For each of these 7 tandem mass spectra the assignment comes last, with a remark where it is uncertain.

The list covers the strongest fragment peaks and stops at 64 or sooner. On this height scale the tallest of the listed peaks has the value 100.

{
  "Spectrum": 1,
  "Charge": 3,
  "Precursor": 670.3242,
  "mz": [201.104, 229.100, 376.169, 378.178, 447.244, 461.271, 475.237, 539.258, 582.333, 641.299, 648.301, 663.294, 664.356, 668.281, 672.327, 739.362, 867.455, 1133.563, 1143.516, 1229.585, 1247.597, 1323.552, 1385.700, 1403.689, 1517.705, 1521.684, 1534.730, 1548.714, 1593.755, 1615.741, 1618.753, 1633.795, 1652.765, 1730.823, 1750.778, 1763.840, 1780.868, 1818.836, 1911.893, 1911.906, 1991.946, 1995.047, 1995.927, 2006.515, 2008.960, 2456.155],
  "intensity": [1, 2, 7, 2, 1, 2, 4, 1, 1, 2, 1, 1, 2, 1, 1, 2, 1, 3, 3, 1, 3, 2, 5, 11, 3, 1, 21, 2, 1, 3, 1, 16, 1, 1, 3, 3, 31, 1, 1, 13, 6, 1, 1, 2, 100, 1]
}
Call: PMFVMGVNHEKYDNSLK, very strong, 99%
Peak assignments: 201.104 (a2); 229.100 (b2); 376.169 (b3); 447.244 (a4); 461.271 (y4); 475.237 (b4); 663.294 (b6); 739.362 (y6); 867.455 (y7); 1133.563 (y9); 1229.585 (y10-H2O); 1247.597 (y10); 1403.689 (y12); 1517.705 (y13-NH3); 1534.730 (y13); 1633.795 (y14); 1763.840 (y15-NH3); 1780.868 (y15); 1911.906 (y16); 2008.960 (precursor)

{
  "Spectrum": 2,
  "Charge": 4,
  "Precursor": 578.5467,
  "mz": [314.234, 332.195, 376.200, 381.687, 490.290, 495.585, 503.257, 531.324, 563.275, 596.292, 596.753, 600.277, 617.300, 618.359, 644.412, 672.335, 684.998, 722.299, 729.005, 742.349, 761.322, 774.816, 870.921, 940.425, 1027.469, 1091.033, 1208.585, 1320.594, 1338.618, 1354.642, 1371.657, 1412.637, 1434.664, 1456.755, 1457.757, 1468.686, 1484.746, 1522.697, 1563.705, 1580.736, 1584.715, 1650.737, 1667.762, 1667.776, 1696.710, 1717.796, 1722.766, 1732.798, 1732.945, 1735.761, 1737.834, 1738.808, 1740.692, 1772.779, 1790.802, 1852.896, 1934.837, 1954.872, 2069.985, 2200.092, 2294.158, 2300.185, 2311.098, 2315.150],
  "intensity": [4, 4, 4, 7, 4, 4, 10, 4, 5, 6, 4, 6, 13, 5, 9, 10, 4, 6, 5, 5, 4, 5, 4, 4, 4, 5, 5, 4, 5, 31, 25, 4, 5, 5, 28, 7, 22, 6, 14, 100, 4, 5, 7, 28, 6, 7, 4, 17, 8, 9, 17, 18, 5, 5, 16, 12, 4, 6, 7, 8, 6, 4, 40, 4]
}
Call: LKAFLASPEYVNLPINGNGKQ with a calcium ion in place of two protons (+37.947 Da); the site is not settled, strong, 90%
Peak assignments: 332.195 (y3); 503.257 (y5); 600.277 (y6-NH3); 617.300 (y6); 644.412 (b6); 742.349 (y13 2+); 1091.033 (y20-NH3 2+); 1354.642 (b12-NH3); 1371.657 (b12); 1456.755 (a13); 1484.746 (b13); 1563.705 (y14-NH3); 1580.736 (y14); 1650.737 (y15-NH3); 1667.776 (y15); 1738.808 (y16); 2069.985 (y19)

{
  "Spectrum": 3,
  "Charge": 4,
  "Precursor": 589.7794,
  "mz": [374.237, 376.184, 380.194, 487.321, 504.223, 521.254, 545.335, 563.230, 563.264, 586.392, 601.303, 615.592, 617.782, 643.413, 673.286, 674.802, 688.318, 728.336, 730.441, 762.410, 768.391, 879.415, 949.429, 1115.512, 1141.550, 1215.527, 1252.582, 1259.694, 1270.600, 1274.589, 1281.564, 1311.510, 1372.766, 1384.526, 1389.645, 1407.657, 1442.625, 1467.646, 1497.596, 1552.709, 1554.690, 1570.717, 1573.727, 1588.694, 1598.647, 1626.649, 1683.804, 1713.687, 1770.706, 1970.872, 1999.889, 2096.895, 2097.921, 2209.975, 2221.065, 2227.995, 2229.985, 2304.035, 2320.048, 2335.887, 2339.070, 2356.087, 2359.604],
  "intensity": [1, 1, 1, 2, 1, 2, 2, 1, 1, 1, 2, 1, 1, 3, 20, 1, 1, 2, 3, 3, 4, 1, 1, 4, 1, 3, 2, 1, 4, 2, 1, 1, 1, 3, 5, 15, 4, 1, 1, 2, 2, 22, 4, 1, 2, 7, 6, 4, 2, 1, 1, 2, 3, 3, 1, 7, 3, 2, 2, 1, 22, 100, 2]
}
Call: not identified

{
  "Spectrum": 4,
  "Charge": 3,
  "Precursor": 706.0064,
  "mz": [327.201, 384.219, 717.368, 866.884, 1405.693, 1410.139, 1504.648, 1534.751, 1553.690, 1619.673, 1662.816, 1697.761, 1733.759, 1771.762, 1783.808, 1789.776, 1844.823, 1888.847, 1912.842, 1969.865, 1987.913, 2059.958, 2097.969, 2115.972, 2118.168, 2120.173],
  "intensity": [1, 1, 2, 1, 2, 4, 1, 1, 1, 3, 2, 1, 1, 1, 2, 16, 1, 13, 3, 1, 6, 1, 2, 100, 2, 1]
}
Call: GAVVGIDLGTTNSC[Carbamidomethyl]VAVMEGK plus a potassium ion in place of a proton (+37.956 Da), site not determined, weak, 40%
Peak assignments: 327.201 (b4); 384.219 (b5); 866.884 (y16 2+); 1553.690 (b16); 1619.673 (y15); 1771.762 (y17-H2O); 1783.808 (b18); 1789.776 (y17); 1888.847 (y18); 1912.842 (b19); 1969.865 (b20); 1987.913 (y19); 2115.972 (precursor)

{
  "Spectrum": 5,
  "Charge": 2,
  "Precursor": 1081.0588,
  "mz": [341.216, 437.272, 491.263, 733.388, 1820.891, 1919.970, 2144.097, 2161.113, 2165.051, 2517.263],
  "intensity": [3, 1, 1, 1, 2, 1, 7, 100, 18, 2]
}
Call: QIVIQSSGGLSKDDIENMVK, weak, 60%
Peak assignments: 341.216 (b3); 437.272 (b4-NH3); 491.263 (y4); 733.388 (y6); 1820.891 (y17); 1919.970 (y18); 2161.113 (precursor)

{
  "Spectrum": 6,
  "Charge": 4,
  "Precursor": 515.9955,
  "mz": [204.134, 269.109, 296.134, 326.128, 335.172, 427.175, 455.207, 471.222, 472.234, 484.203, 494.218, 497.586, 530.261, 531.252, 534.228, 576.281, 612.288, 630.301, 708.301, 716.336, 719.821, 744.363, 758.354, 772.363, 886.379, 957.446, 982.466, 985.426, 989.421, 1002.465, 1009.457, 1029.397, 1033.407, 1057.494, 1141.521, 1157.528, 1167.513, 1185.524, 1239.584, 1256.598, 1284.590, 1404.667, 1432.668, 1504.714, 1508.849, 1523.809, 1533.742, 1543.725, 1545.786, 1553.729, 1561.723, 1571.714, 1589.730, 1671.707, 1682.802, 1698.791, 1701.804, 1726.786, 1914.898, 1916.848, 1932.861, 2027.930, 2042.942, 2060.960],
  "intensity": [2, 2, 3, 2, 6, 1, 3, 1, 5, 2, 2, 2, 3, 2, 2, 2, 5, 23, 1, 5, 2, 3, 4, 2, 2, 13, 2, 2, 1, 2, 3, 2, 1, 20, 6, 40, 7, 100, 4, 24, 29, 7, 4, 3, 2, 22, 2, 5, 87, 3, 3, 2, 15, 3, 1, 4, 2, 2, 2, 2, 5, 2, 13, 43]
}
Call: FLSQPFQVAEVFTGHMGK with a potassium ion in place of a proton (+37.956 Da) (unlocalised), weak, 40%
Peak assignments: 204.134 (y2); 296.134 (int TGH); 326.128 (int GHM); 335.172 (y3); 427.175 (int TGHM); 455.207 (y4-NH3); 472.234 (y4); 612.288 (y6-H2O); 630.301 (y6); 957.446 (y17 2+); 1157.528 (a10); 1167.513 (b10-H2O); 1185.524 (b10); 1256.598 (a11); 1284.590 (b11); 1571.714 (b14-H2O); 1589.730 (b14); 1698.791 (a15); 1726.786 (b15); 2060.960 (precursor)

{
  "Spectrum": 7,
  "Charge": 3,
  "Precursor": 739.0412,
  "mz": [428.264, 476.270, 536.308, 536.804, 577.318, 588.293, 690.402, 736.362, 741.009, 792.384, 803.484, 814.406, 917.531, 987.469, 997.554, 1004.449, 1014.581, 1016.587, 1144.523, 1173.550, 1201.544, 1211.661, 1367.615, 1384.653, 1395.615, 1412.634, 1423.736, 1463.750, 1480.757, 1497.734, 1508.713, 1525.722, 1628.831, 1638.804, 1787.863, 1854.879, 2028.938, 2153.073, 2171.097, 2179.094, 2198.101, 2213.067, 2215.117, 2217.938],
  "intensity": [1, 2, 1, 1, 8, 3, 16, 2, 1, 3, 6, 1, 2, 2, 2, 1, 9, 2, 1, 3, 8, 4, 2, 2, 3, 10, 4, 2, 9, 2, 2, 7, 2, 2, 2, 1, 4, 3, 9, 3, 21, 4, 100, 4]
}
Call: KIWC[Carbamidomethyl]FGPDGT[Dehydrated]GPNILTDITK, strong, 85%
Peak assignments: 428.264 (b3); 476.270 (y4); 536.308 (y10 2+); 577.318 (y5); 588.293 (b4); 690.402 (y6); 792.384 (b6); 803.484 (y7); 917.531 (y8); 987.469 (y18 2+); 997.554 (y9-NH3); 1014.581 (y9); 1144.523 (b10); 1173.550 (a11); 1201.544 (b11); 1211.661 (y12); 1395.615 (b13-NH3); 1412.634 (b13); 1423.736 (y14); 1480.757 (y15); 1497.734 (a14); 1525.722 (b14); 1638.804 (b15); 1787.863 (y17); 1854.879 (b17); 2215.117 (precursor)

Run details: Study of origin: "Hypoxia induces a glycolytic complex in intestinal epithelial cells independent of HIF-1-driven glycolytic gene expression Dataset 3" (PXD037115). Sample origin: Homo sapiens. enzyme=trypsin. Analysis was carried out on Q Exactive. The software merged each recognised isotope cluster into one peak at charge 1.